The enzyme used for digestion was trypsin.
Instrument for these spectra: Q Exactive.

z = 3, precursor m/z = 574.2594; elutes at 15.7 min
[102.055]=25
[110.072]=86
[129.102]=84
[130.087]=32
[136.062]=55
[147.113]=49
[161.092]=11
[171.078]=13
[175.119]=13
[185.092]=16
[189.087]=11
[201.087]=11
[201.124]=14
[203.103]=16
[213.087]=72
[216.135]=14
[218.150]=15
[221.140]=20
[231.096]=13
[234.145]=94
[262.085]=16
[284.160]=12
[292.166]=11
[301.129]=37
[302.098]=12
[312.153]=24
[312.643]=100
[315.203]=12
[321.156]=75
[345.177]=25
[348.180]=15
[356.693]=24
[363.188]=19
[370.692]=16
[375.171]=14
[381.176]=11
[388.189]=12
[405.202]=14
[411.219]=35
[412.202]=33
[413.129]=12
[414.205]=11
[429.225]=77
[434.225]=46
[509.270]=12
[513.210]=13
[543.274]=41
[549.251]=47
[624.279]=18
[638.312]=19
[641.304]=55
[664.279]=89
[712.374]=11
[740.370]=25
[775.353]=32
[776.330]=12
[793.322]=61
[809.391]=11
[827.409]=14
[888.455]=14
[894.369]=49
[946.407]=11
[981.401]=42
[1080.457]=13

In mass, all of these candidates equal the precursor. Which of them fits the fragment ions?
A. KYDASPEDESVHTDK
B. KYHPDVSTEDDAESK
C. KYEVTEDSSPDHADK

B
Matched b and y ions: 3 for A, 17 for B and 2 for C.

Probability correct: 99%
Assignments: 102.055 imm. E, 110.072 imm. H, 129.102 y1-H2O, 130.087 y1-NH3, 147.113 y1, 161.092 int ST-CO, 171.078 int ST-H2O, 185.092 int PD-CO, 189.087 int ST, 201.087 int AE, 203.103 int TE-CO, 213.087 int PD, 216.135 y2-H2O, 231.096 int TE, 234.145 y2, 292.166 b2, 301.129 int YH, 302.098 int DDA, 312.153 b5-H2O++, 312.643 b5-NH3++, 321.156 b5++, 345.177 y3-H2O, 363.188 y3, 370.692 b6++, 405.202 b7-H2O++, 411.219 b3-H2O, 412.202 b3-NH3, 414.205 b7++, 429.225 b3, 434.225 y4, 513.210 int YHPD, 549.251 y5, 624.279 b5-NH3, 641.304 b5, 664.279 y6, 712.374 a6, 740.370 b6, 793.322 y7, 809.391 b7-H2O, 827.409 b7, 894.369 y8, 981.401 y9